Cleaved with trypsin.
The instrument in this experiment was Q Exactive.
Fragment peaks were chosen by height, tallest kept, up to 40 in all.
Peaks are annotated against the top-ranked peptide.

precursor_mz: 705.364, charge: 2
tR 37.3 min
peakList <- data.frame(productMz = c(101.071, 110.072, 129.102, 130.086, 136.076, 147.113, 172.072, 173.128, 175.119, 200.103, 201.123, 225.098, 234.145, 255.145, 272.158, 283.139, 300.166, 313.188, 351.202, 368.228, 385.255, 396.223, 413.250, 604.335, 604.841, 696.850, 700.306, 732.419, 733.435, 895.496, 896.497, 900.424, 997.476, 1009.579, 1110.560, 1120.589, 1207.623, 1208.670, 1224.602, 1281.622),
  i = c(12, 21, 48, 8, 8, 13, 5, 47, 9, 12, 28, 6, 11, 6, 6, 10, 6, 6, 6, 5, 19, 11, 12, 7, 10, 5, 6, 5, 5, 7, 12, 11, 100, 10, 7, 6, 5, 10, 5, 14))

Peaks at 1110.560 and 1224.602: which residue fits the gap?
The residue mass of asparagine (N) is 114.043, which matches the gap of 114.042.

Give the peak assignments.
imm. Y at 136.076; y1 at 175.119; b3-NH3 at 283.139; b3 at 300.166; a4 at 385.255; b4-NH3 at 396.223; b4 at 413.250; p-NH3++ at 696.850; y5 at 700.306; y7 at 900.424; y8 at 997.476; y9 at 1110.560; y10 at 1224.602; y11 at 1281.622

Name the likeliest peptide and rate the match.
KGNLPSITC[+57.0215]TYR
Certainty: 99%
Next best: none close

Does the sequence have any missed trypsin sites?
Missed cleavage count: 1; located after K1.

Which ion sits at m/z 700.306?
m/z 700.306 is labelled y5, which refers to the last 5 residues (TCTYR), charge 1+.

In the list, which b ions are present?
b3 and b4.